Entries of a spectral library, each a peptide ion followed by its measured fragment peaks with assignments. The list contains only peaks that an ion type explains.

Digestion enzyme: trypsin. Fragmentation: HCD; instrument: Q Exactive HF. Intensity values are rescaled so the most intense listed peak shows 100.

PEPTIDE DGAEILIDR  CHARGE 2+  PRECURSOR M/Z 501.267
- 758.442: 37 "y6"
- 740.432: 15 "y6-H2O"
- 629.399: 59 "y5"
- 516.315: 83 "y4"
- 403.231: 37 "y3"
- 373.136: 21 "b4"
- 290.146: 18 "y2"
- 273.119: 13 "y2-NH3"
- 244.093: 50 "b3"
- 227.176: 13 "internal IL"
- 216.098: 21 "a3"
- 201.088: 19 "internal AE"
- 199.181: 14 "internal IL-CO"
- 175.119: 100 "y1"
- 173.056: 97 "b2"
- 158.093: 11 "y1-NH3"
- 145.061: 21 "a2"
- 129.066: 13 "internal GA"
- 102.056: 13 "imm. E"
- 101.072: 25 "internal GA-CO"
Estimated probability: 99%

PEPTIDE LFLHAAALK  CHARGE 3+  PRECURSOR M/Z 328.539
- 610.367: 23 "y6"
- 473.308: 28 "y5"
- 402.271: 15 "y4"
- 398.218: 15 "internal FLH"
- 393.222: 6 "internal LHAA"
- 362.228: 7 "y7++"
- 351.177: 28 "internal HAAA"
- 331.233: 8 "y3"
- 322.187: 7 "internal LHA"
- 305.687: 52 "y6++"
- 280.140: 11 "internal HAA"
- 260.197: 11 "y2"
- 251.150: 16 "internal LH"
- 233.165: 38 "a2"
- 223.155: 7 "internal LH-CO"
- 214.118: 17 "internal AAA"
- 209.103: 18 "internal HA"
- 147.113: 39 "y1"
- 143.082: 5 "internal AA"
- 130.086: 40 "y1-NH3"
- 129.102: 38 "y1-H2O"
- 120.081: 100 "imm. F"
- 110.072: 58 "imm. H"
Estimated probability: 99%